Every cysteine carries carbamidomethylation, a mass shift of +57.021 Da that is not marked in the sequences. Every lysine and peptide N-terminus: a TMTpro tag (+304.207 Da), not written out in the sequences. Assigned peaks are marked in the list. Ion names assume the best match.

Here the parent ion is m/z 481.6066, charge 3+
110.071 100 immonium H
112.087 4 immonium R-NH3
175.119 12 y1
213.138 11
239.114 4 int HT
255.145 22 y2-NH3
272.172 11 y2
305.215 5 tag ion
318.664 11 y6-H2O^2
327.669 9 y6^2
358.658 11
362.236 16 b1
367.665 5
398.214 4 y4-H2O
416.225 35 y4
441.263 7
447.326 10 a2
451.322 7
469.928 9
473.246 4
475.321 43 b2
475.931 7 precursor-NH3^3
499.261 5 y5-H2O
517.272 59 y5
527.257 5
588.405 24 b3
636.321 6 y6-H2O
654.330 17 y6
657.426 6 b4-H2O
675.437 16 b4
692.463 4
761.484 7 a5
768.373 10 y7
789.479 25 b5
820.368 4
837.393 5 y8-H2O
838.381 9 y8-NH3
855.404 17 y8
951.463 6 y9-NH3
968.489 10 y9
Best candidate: GLLSNHTGSPR (confident, 99%)
Modified residues: only the fixed ones
Calculated mass: 1441.7962 Da
Intensity explained: 89%
Bonds covered: 9 of 10
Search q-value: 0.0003
Observed mass: 1441.798 Da
Residues the ladder does not order: G8-S9

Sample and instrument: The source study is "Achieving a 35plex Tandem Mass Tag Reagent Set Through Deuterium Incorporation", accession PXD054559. The biological material was derived from Homo sapiens. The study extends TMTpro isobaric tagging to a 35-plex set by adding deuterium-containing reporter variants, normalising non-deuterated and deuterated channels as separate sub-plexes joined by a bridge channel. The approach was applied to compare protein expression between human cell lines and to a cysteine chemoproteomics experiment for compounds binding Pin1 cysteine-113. Experimental condition: material: cells. Proteins were subjected to digestion with trypsin. The data were collected using HCD fragmentation.